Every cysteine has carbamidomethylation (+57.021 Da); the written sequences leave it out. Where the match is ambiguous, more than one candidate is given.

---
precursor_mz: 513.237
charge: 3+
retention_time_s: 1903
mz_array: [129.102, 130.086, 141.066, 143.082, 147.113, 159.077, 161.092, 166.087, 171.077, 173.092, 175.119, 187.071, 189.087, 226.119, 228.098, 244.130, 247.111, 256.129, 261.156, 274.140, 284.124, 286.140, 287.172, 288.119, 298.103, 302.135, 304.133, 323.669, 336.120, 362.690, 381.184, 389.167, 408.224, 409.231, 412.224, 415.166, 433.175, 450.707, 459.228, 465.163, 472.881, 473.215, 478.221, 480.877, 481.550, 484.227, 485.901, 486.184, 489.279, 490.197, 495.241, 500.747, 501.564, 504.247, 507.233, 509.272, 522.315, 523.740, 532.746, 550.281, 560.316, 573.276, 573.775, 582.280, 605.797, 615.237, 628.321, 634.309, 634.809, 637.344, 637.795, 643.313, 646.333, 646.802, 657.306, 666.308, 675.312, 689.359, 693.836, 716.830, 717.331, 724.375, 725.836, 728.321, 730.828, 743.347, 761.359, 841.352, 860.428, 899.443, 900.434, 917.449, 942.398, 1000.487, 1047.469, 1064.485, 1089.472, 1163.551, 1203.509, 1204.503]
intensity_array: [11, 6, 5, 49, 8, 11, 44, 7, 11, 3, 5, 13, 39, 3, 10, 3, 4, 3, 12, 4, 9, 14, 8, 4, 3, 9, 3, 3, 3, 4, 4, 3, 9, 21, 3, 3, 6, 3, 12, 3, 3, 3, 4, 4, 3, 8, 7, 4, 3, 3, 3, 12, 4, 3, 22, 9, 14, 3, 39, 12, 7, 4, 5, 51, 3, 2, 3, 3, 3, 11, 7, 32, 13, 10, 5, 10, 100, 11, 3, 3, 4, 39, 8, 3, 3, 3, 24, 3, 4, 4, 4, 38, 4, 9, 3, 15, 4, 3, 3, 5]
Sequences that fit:
- STGEVM(ox)GVDHTFNK | almost certain
PTMs: oxidation on M6; Molecular formula: C64H100N18O24S; Share of listed intensity explained: 68%; Backbone bonds with an ion: 13 of 13; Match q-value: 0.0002; Neutral mass: 1536.689 Da
Assigned peaks: y1-H2O 129.102; y1-NH3 130.086; internal-TG-H2O 141.066; y1 147.113; internal-TG 159.077; a2 161.092; b2-H2O 171.077; internal-GE 187.071; b2 189.087; b3-H2O 228.098; y2-NH3 244.130; internal-VM(ox) 247.111; y2 261.156; internal-GEV 286.140; internal-TGE 288.119; internal-VM(ox)G 304.133; y5²⁺ 323.669; y6²⁺ 381.184; y3 408.224; internal-GEVM(ox) 433.175; y8²⁺ 459.228; y13³⁺ 484.227; y9-CH4SO²⁺ 500.747; p-H2O³⁺ 507.233; y4 509.272; y9-H2O²⁺ 523.740; y9²⁺ 532.746; y10-CH4SO²⁺ 550.281; y10-H2O²⁺ 573.276; y10-H2O²⁺+i 573.775; y10²⁺ 582.280; y5-H2O 628.321; y11-H2O²⁺ 637.795; y12-CH4SO²⁺ 643.313; y5 646.333; y11²⁺ 646.802; y12-H2O²⁺ 666.308; y12²⁺ 675.312; y13-CH4SO²⁺ 693.836; y13-H2O²⁺ 716.830; y13-H2O²⁺+i 717.331; y13²⁺ 725.836; y6-H2O 743.347; y6 761.359; y7 860.428; y8-H2O 899.443; y8 917.449; y9-CH4SO 1000.487; y9 1064.485; y10 1163.551

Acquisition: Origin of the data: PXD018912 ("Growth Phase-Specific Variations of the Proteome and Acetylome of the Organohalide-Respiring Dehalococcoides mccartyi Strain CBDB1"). Origin (species): Dehalococcoides mccartyi CBDB1. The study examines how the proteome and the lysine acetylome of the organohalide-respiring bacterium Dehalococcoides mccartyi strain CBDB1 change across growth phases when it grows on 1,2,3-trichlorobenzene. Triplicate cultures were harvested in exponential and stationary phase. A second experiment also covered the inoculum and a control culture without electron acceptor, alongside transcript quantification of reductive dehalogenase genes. Recorded for this sample: strain: CBDB1; material: cells; medium: carbonate-buffered synthetic medium with acetate, hydrogen and 1,2,3-trichlorobenzene. Protein digestion was performed with trypsin.